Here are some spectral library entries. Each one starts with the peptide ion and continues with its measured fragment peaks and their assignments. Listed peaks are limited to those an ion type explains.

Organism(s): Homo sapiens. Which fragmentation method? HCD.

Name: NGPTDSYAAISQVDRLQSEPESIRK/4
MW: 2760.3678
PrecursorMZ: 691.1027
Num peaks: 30
101.072 131 imm. Q
102.056 64 imm. E
129.103 78 y1-H2O
130.087 86 y1-NH3
136.076 213 imm. Y
144.077 67 a2
147.113 135 y1
172.073 118 b2
173.129 67 int IS-CO
201.123 66 int IS
216.098 73 int SQ
353.147 86 b4-NH3
365.217 419 y6²⁺
503.332 127 y4
629.006 73 y16³⁺
671.863 66 y11²⁺
729.424 589 y6
730.715 62 y19³⁺
778.923 236 y13²⁺
842.954 240 y14²⁺
859.361 80 b9-H2O
860.349 112 b9-NH3
864.122 87 y23³⁺
877.960 117 y15-NH3²⁺
886.472 999 y15²⁺
943.014 243 y16²⁺
945.490 83 y8
978.537 179 y17²⁺
979.034 299 y17²⁺ 13C
1014.051 132 y18²⁺
Posterior probability: 0.99

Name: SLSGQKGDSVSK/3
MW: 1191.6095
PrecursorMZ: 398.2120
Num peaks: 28
117.066 15 int SG-CO
129.103 179 y1-H2O
130.087 56 y1-NH3
145.061 42 int SG
147.113 97 y1
173.129 999 a2
186.088 18 int GQ
201.124 157 b2
216.135 56 y2-H2O
217.118 10 y2-NH3
234.146 183 y2
273.121 33 int SGQ
333.214 13 y3
360.700 16 y7²⁺
392.208 17 parent-H2O³⁺
415.725 35 y8-H2O²⁺
416.218 58 y8-NH3²⁺
420.247 71 y4
453.240 78 y9²⁺
487.751 43 y10-H2O²⁺
488.247 72 y10-NH3²⁺
496.756 604 y10²⁺
535.276 13 y5
544.291 16 y11-H2O²⁺
553.296 34 y11²⁺
574.280 36 y6-H2O
592.296 211 y6
720.391 119 y7
Posterior probability: 0.99

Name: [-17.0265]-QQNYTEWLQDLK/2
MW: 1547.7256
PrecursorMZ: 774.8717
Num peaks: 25
101.071 109 imm. Q
129.102 419 y1-H2O
130.086 125 y1-NH3
136.076 443 imm. Y
147.113 535 y1
159.092 89 imm. W
212.103 105 a2
222.087 143 b2-H2O
240.097 517 b2
242.149 145 int LQ
260.197 329 y2
337.111 92 b3-NH3
354.139 999 b3
375.223 275 y3
417.175 113 int TEW
489.209 320 a4
503.284 315 y4
517.204 125 b4
600.242 102 b5-H2O
616.366 383 y5
618.252 98 b5
802.441 397 y6
913.472 87 y7-H2O
931.486 282 y7
1032.535 518 y8
Posterior probability: 0.99